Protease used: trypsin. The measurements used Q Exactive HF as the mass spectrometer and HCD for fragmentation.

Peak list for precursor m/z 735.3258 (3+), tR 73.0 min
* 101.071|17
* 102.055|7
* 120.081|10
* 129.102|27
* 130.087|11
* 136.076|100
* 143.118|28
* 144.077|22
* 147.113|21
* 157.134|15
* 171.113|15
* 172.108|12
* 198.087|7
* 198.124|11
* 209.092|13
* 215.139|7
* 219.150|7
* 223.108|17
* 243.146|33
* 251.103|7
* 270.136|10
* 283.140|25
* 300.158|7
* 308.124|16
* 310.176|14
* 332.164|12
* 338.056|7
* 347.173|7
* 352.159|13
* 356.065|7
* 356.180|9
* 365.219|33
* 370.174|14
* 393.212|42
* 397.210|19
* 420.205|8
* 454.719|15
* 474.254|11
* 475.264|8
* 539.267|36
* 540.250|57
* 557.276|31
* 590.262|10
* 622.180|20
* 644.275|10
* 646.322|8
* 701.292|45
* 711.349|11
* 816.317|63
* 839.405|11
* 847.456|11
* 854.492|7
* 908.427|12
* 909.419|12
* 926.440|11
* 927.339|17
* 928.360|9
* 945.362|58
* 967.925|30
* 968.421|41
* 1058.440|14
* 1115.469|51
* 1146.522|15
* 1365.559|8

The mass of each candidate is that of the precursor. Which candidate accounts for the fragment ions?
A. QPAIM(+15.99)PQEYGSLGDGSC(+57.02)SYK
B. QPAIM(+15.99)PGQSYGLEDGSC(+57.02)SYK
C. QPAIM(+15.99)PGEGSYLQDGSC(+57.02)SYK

It is B, QPAIM(+15.99)PGQSYGLEDGSC(+57.02)SYK. How many b and y ions match? 7 for A, 15 for B and 8 for C.

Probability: 99%
Assigned peaks: 136.076: imm(Y), 816.317: y7, 945.362: y8, 540.250: b5-NH3, 1115.469: y10, 701.292: y6, 393.212: b4-NH3, 539.267: b5-H2O, 557.276: b5, 143.118: GL-CO internal, 129.102: y1-H2O, 283.140: PGQ internal, 147.113: y1, 397.210: y3, 223.108: SY-CO internal, 927.339: y8-H2O, 101.071: a1, 308.124: SYG internal, 171.113: GL internal, 1146.522: b11, 1058.440: y9, 310.176: y2, 370.174: PGQS internal, 209.092: b2-NH3, 332.164: AIM(+15.99) internal, 908.427: b9-H2O, 909.419: b9-NH3, 711.349: b7, 198.124: a2, 839.405: b8, 926.440: b9, 130.087: y1-NH3, 644.275: y5, 1365.559: y12, 102.055: imm(E), 251.103: SY internal, 300.158: GLE internal